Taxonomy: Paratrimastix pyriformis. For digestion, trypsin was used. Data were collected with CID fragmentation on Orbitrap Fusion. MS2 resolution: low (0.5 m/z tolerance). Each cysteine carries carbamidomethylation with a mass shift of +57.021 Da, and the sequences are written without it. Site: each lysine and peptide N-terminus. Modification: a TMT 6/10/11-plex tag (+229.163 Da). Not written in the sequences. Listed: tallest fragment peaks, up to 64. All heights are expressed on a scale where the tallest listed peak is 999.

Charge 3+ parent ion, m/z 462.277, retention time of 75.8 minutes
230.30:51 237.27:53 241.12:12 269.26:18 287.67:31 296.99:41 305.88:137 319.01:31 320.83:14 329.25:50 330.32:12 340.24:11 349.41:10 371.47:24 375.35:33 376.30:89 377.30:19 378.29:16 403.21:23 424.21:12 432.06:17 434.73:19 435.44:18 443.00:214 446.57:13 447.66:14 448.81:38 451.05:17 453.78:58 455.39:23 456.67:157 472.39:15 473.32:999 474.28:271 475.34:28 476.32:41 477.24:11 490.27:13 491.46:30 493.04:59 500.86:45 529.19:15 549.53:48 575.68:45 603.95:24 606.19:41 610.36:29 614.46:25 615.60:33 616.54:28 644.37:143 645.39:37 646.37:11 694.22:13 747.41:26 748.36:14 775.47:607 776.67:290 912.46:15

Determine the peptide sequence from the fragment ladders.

The precursor appears at m/z 462.277 with charge 3+; its neutral mass is 1383.809 Da.

y ions, from the C-terminus, starting at water plus a proton (19.018):
y1 376.30: +357.28 = K(+229.16)
y2 473.32: +97.02 = P
y3 610.36: +137.04 = H
Last y ion to MH+: 774.46 = a gap, left open

b series, N-terminal residue first, counted from a proton (1.007):
b1 329.25: +328.24 = V with the terminal +229.16
b2 476.32: +147.07 = F
b4 644.37: +168.05 = possibly A + P (order not shown)
b5 775.47: +131.10 = M
b6 912.46: +136.99 = H
Remainder from the last b ion to MH+ minus water: 454.35 = possibly K(+229.16) + P (order not shown)

That gives VF<168.05>MHPK; these steps do not settle the rest.

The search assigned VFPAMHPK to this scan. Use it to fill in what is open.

168.05: PA, 168.090 by calculation
Total: 1383.810 Da calculated, 1383.809 Da from the precursor.

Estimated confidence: confident, 99%
Peak annotations: 376.30: y1, 473.32: y2, 237.27: y2(2+), 610.36: y3, 305.88: y3(2+), 371.47: y4(2+), 329.25: b1, 476.32: b2, 644.37: b4, 775.47: b5, 912.46: b6, 377.30: y1+i, 474.28: y2+i, 477.24: b2+i, 645.39: b4+i